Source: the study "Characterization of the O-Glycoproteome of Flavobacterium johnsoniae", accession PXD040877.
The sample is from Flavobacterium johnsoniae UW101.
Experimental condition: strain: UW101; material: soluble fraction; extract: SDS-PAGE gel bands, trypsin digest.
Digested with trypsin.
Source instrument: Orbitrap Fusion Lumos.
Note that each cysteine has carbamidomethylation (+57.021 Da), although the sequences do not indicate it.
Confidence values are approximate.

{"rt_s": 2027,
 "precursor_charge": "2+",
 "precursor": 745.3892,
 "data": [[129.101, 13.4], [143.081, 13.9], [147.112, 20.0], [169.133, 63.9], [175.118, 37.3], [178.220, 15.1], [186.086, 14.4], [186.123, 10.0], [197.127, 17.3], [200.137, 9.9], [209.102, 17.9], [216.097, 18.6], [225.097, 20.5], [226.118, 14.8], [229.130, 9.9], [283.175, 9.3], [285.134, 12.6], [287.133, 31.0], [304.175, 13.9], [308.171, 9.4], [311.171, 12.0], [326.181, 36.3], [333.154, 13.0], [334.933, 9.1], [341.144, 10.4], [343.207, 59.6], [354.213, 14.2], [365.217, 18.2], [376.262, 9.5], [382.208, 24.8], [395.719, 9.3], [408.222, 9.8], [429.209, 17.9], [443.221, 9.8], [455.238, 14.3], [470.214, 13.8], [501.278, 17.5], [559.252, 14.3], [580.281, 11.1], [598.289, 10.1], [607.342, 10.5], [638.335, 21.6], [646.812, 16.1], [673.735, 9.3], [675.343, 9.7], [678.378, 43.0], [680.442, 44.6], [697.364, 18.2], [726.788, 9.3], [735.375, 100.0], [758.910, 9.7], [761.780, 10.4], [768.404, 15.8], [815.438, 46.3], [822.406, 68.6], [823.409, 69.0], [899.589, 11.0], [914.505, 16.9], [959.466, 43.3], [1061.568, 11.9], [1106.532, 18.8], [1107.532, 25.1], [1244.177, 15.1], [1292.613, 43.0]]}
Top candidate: AATNAFVHALEFAK
Conf.: very strong
Mods: none
Monoisotopic mass: 1488.7725 Da
Intensity explained: 20%
Protein: UspA domain protein (Fjoh_2708, A5FGE1)
Position in protein: 13-26
Protein's organism: Flavobacterium johnsoniae
Precursor neutral mass: 1488.764 Da
Order not shown by the fragments: T3-A5, L10-E11, F12-A13
Peak identities: {"129.101": "y1-H2O", "143.081": "b2", "147.112": "y1", "200.137": "y2-H2O", "226.118": "b3-H2O", "341.144": "b4-NH3", "365.217": "y3", "408.222": "y7(2+)", "429.209": "b5", "559.252": "b6-NH3", "607.342": "y5", "675.343": "b7", "678.378": "y6", "815.438": "y7", "914.505": "y8", "1061.568": "y9"}